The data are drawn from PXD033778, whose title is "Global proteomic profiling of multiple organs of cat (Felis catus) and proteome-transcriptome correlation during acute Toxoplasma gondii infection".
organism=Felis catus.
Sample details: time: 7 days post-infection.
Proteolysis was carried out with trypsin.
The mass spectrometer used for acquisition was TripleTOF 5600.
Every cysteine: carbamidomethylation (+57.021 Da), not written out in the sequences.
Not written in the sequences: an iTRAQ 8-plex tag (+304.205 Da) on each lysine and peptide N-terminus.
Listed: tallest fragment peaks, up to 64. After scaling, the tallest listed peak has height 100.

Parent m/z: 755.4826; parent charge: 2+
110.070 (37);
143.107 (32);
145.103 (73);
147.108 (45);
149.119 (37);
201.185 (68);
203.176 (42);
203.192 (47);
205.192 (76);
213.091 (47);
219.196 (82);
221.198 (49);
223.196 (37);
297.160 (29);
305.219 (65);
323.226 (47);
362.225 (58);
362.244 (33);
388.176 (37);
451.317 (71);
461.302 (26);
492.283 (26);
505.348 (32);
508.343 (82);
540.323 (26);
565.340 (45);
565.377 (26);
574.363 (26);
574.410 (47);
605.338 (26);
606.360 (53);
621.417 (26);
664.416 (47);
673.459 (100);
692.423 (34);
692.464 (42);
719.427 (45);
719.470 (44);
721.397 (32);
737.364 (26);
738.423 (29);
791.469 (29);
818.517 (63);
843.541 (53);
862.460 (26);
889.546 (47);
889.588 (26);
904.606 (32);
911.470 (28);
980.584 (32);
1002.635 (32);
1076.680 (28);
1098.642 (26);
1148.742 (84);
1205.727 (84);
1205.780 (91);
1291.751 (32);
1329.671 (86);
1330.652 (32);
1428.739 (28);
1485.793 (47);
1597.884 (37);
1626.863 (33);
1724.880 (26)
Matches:
1. GPFLVALGK (prob. 0.99)
Theoretical neutral mass: 1508.9540 Da
Precursor error: -2.2 ppm
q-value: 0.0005
Protein match: PDZ and LIM domain 5 (PDLIM5, A0ABI7XWW3)
Position in protein: 519-527
Order not fixed by the main ion series: P2-F3
Marked peaks: 451.317 [y1] | 508.343 [y2] | 606.360 [b3] | 621.417 [y3] | 692.464 [y4] | 719.427 [b4] | 818.517 [b5] | 889.546 [b6] | 904.606 [y6] | 1002.635 [b7] | 1148.742 [y8]